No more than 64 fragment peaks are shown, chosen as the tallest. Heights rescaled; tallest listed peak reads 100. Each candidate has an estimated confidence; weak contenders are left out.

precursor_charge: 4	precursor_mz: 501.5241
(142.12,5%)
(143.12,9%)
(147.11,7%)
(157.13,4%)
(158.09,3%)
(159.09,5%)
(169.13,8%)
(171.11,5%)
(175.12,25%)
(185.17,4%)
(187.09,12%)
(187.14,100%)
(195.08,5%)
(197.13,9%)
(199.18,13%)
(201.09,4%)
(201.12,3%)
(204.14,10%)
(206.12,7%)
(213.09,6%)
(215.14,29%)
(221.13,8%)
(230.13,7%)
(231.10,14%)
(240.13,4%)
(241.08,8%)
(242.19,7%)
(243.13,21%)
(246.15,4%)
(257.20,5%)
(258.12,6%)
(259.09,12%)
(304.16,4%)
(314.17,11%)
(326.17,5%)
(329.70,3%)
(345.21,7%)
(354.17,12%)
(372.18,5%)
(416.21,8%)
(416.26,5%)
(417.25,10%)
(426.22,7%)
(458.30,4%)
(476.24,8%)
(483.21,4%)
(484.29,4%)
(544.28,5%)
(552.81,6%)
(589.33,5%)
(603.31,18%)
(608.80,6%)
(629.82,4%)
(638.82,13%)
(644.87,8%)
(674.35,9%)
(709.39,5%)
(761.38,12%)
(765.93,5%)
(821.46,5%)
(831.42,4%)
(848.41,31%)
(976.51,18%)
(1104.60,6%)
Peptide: TLEELEALKKSSAGELER
Confidence in the match: very strong, 99%
Modifications: none; Elemental formula: C85H147N23O32; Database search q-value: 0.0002; From protein: OmpA-like domain-containing protein (NITMOv2_2507, A0A0K2GD97); Residues: 28-45; Species: Nitrospira moscoviensis; Residues the ladder does not order: T1-L2, A7-L8, G14-E15
Labelled peaks: 158.09 -> y1-NH3, 175.12 -> y1, 187.14 -> a2, 197.13 -> b2-H2O, 201.09 -> internal-EA, 215.14 -> b2, 231.10 -> internal-EE-CO, 241.08 -> internal-EE-H2O, 242.19 -> internal-LK, 243.13 -> internal-LE, 257.20 -> internal-KK, 259.09 -> internal-EE, 304.16 -> y2, 314.17 -> internal-LEA, 326.17 -> y9 3+, 354.17 -> internal-LEE-H2O, 372.18 -> internal-LEE, 417.25 -> y3, 552.81 -> y10 2+, 603.31 -> y5, 644.87 -> y12 2+, 674.35 -> y6, 709.39 -> y13 2+, 761.38 -> y7, 765.93 -> y14 2+, 821.46 -> y15-H2O 2+, 848.41 -> y8, 976.51 -> y9, 1104.60 -> y10

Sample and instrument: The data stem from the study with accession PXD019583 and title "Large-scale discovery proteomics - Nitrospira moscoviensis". The sample comes from Nitrospira moscoviensis. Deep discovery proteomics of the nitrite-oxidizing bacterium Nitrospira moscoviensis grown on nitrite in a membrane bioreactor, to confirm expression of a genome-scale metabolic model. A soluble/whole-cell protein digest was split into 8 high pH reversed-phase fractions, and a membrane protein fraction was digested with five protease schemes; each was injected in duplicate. Experimental condition: strain: M-1; genome: NZ_CP011801.1; material: cells; medium: NOB mineral salts medium with nitrite; setting: membrane bioreactor, steady state; extract: membrane protein fraction (DDM solubilised). The digestion used trypsin. Run on Q Exactive.